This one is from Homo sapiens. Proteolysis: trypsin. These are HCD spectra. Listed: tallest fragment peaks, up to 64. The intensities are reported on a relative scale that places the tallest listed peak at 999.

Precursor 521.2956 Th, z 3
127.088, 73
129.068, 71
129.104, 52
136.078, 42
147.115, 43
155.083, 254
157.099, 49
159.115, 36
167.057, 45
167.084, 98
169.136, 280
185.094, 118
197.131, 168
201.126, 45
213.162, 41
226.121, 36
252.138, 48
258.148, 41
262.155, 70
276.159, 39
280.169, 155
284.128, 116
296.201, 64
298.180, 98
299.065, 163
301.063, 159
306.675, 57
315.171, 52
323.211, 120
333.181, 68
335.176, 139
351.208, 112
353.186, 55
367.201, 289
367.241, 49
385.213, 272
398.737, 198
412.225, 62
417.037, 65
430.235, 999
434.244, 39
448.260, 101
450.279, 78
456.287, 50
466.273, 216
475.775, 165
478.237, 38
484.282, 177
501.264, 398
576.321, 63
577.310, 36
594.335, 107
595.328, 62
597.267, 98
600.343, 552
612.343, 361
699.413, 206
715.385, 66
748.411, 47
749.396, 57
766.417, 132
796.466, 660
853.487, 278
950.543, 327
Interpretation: PSLSVQPGPVVAPGEK (99%)
Modifications: none
Molecular formula: C70H116N18O22
Precursor error: +8.8 ppm
Intensity explained: 79%
Backbone bonds with an ion: 13 of 15
From protein: Leukocyte immunoglobulin-like receptor subfamily A member 3 (LILRA3, Q8N6C8)
Protein's organism: Homo sapiens
Neutral mass: 1560.865 Da
Peak labels: 127.088 int(PG-CO), 129.104 y1-H2O, 147.115 y1, 155.083 int(PG), 157.099 a2, 167.084 b2-H2O, 169.136 int(PV-CO), 185.094 b2, 197.131 int(PV), 201.126 int(SL), 226.121 int(QP), 252.138 int(PGP), 258.148 y2-H2O, 276.159 y2, 280.169 b3-H2O, 284.128 int(PGE), 296.201 int(PVV), 298.180 b3, 315.171 y3-H2O, 333.181 y3, 351.208 int(PGPV), 367.201 b4-H2O, 367.241 int(PVVA), 385.213 b4, 398.737 y8^2+, 412.225 y4-H2O, 430.235 y4, 450.279 int(PGPVV), 456.287 a5, 466.273 b5-H2O, 475.775 y10^2+, 484.282 b5, 594.335 b6-H2O, 600.343 y6, 612.343 b6, 699.413 y7, 748.411 b8-H2O, 749.396 b8-NH3, 766.417 b8, 796.466 y8, 853.487 y9, 950.543 y10